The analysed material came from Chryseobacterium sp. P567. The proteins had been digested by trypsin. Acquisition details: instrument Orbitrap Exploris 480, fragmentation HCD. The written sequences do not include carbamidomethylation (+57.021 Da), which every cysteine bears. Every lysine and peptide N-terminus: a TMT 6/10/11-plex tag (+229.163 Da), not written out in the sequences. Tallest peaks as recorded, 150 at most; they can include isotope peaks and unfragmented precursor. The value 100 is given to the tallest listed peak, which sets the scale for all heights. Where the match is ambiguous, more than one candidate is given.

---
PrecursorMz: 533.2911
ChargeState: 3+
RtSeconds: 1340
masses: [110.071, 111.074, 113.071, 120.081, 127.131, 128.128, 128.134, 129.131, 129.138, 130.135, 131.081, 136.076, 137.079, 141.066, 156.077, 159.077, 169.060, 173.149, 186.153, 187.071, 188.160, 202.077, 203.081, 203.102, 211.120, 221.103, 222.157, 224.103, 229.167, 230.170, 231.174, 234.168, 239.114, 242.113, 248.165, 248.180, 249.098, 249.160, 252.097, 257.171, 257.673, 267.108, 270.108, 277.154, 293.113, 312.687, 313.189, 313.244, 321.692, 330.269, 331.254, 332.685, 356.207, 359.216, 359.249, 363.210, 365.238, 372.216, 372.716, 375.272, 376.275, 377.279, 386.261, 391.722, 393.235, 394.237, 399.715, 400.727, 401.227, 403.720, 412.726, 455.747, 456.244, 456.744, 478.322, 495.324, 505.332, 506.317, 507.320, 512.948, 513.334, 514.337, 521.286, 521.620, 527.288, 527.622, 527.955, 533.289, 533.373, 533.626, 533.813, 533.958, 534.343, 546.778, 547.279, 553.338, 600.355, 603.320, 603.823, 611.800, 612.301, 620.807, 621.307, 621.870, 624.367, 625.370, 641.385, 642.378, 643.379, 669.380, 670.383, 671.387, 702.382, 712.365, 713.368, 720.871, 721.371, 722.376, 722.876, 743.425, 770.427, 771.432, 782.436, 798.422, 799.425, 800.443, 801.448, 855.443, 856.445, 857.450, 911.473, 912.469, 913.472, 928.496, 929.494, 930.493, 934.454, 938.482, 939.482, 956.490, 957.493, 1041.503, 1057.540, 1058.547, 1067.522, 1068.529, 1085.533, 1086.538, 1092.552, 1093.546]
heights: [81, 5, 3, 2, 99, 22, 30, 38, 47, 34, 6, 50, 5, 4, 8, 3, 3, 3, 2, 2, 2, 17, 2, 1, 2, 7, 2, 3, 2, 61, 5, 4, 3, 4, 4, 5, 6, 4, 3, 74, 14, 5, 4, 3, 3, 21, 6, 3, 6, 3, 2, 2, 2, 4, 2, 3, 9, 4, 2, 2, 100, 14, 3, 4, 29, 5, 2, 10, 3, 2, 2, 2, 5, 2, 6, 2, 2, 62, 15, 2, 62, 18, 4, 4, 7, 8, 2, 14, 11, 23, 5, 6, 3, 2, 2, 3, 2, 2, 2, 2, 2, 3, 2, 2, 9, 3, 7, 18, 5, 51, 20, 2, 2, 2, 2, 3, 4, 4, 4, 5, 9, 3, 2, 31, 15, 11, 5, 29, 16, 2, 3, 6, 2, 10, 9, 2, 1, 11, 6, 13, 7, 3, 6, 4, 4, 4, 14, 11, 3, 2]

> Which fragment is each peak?
y1 at 376.275, y2 at 513.334, y2++ at 257.171, y3 at 642.378, y3++ at 321.692, y4 at 743.425, y4++ at 372.216, y5 at 800.443, y5++ at 400.727, y7 at 1092.552, y7++ at 546.778, y8++ at 603.320, b1 at 393.235, b2 at 506.317, b3 at 669.380, b4 at 798.422, b5 at 855.443, b6 at 956.490, b7 at 1085.533, b8++ at 611.800, y1-NH3 at 359.249, y2-H2O at 495.324, y3-H2O at 624.367, y3-H2O++ at 312.687, y4-H2O++ at 363.210, y5-H2O at 782.436, y5-H2O++ at 391.722, y6-H2O at 911.473, y6-NH3 at 912.469, y6-H2O++ at 456.244, b6-H2O at 938.482, b7-H2O at 1067.522, a1 at 365.238, a2 at 478.322, a3 at 641.385, a4 at 770.427, a6 at 928.496, a7 at 1057.540, parent-H2O+++ at 527.288, parent-NH3+++ at 527.622, parent+++ at 533.289, int GT-CO at 131.081, int GT-H2O at 141.066, int GT at 159.077, int EG-H2O at 169.060, int EG at 187.071, int EH-CO at 239.114, int EH-H2O at 249.098, int LY-CO at 249.160, int EH at 267.108, int LY at 277.154, int YE at 293.113, imm(H) at 110.071, imm(Y) at 136.076, whole tag at 230.170, reporter at 127.131, reporter at 128.128, reporter at 128.134, reporter at 129.131, reporter at 129.138, reporter at 130.135, imm(H) isotope at 111.074, imm(Y) isotope at 137.079, whole tag isotope at 231.174, y2++ isotope at 257.673, y3-H2O++ isotope at 313.189, y4++ isotope at 372.716, y1 isotope at 377.279, b1 isotope at 394.237, y5++ isotope at 401.227, y6-H2O++ isotope at 456.744, b2 isotope at 507.320, y2 isotope at 514.337, parent-NH3+++ isotope at 527.955, parent+++ isotope at 533.626, parent+++ 2nd isotope at 533.958, y7++ isotope at 547.279, y8++ isotope at 603.823, b8++ isotope at 612.301, y3-H2O isotope at 625.370, y3 isotope at 643.379, b3 isotope at 670.383, b3 2nd isotope at 671.387, a4 isotope at 771.432, b4 isotope at 799.425, y5 isotope at 801.448, b5 isotope at 856.445, b5 2nd isotope at 857.450, y6-NH3 isotope at 913.472, a6 isotope at 929.494, a6 2nd isotope at 930.493, b6-H2O isotope at 939.482, b6 isotope at 957.493, a7 isotope at 1058.547, b7-H2O isotope at 1068.529, b7 isotope at 1086.538, y7 isotope at 1093.546

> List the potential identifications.
  YLYEGTEHK (0.99)

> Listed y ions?
y1, y2, y3, y4, y5, y7 and y8.

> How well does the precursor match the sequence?
Theoretical m/z = 533.2924, thus error = -2.4 ppm.